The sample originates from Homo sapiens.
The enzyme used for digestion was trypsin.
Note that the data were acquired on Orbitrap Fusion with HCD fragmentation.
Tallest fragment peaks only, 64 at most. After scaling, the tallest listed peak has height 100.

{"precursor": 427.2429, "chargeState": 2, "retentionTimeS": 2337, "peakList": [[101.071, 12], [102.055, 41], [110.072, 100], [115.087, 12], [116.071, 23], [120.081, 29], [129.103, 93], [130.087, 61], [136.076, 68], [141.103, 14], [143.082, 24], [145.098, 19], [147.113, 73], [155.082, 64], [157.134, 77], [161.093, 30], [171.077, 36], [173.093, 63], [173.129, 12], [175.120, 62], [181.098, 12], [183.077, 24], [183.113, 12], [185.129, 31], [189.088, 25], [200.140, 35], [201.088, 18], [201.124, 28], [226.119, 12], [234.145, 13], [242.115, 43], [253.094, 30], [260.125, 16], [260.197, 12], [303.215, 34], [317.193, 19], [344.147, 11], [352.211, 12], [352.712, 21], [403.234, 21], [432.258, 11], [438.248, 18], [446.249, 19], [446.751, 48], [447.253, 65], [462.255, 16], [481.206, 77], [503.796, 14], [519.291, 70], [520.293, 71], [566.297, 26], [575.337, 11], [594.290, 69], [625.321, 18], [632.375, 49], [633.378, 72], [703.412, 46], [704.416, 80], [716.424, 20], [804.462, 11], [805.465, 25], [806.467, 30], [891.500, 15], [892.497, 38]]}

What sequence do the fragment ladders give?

The precursor at m/z 427.2429, charge 2+, has a neutral mass of 852.471 Da.

Start at 19.018 (water plus a proton) and follow the y series from the C-terminus:
y1 147.113: +128.095 = K
y2 260.197: +113.084 = L/I
y(n) 716.424: +456.227 = a gap that this step does not resolve
From the last y ion to the intact peptide (MH+): 137.05 = H

The b series is read from the N-terminus and starts from a proton (1.007):
b2 253.094: +252.087 = maybe D + H; order not shown
b4 481.206: +228.112 = maybe D + L/I, or E + V, or M + P; order not shown
b5 594.290: +113.084 = L/I
What remains between the final b ion and the whole peptide (MH+, less water)? 241.18 = maybe K + L/I; order not shown

Given the precursor mass, the b ion at 253.094 and the y ion at 716.424 break bonds that are 115.03 apart: D

Together the steps give HD{228.112}LLK, with each open stretch written as its mass. L is written for L/I.

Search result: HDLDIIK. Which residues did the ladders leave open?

LD weighs 228.111, for the gap of 228.112.
The peptide's calculated mass is 852.471 Da.

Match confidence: very strong, 99%
Matched peaks:
110.072: Imm-H
129.103: y1-H2O
481.206: b4
147.113: y1
594.290: b5
130.087: y1-NH3
253.094: b2
566.297: a5
716.424: y6
260.197: y2